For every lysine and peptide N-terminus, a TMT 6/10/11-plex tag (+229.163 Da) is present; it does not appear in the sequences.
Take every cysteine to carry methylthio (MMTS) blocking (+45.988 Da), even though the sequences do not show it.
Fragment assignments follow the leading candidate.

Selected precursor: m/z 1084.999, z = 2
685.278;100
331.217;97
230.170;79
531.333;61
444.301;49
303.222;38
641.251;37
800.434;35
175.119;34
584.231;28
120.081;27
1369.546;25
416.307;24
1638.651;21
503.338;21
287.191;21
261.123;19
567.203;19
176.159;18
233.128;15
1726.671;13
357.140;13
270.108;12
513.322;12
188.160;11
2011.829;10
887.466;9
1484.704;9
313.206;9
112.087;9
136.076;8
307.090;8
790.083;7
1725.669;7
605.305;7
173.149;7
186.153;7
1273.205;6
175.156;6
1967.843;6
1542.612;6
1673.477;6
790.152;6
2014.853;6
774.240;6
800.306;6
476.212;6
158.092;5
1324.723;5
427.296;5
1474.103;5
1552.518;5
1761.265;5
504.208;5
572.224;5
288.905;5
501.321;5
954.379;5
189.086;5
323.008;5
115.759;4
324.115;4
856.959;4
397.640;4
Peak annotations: y_1 at 175.119 | y_2 at 324.115 | y_4 at 584.231 | y_5 at 685.278 | y_6 at 800.306 | y_11 at 1369.546 | y_14 at 1638.651 | b_1 at 331.217 | b_2 at 444.301 | b_3 at 531.333 | b_6 at 800.434 | b_7 at 887.466 | b_12 at 1484.704 | y_1-NH3 at 158.092 | y_2-NH3 at 307.090 | y_4-NH3 at 567.203 | b_3-H2O at 513.322 | a_1 at 303.222 | a_2 at 416.307 | a_3 at 503.338 | internal-ST at 189.086 | internal-PY-CO at 233.128 | internal-PY at 261.123 | internal-PGD at 270.108 | internal-SPGD at 357.140 | internal-PGDSF at 504.208 | imm(R-NH3) at 112.087 | imm(F) at 120.081 | imm(Y) at 136.076 | cleaved tag at 230.170
Top hit: TLSPGDSFSTFDTPYCR, 99%
Mods: only the fixed ones
Monoisotopic mass: 2167.9757 Da
From protein: Omega-amidase NIT2 (NIT2, G1TXN1)
Organism: Oryctolagus cuniculus
Order not shown by the fragments: P4-D6, F8-F11, P14-Y15

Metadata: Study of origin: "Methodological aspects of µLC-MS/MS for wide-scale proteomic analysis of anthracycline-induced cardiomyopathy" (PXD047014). Organism of origin: Oryctolagus cuniculus. The sample: strain: New Zealand White; material: left ventricular myocardium; tmt channels: daunorubicin-treated and saline control, 3 animals each. The digesting enzyme was trypsin. For these measurements the instrument was Q Exactive and fragmentation was done by HCD.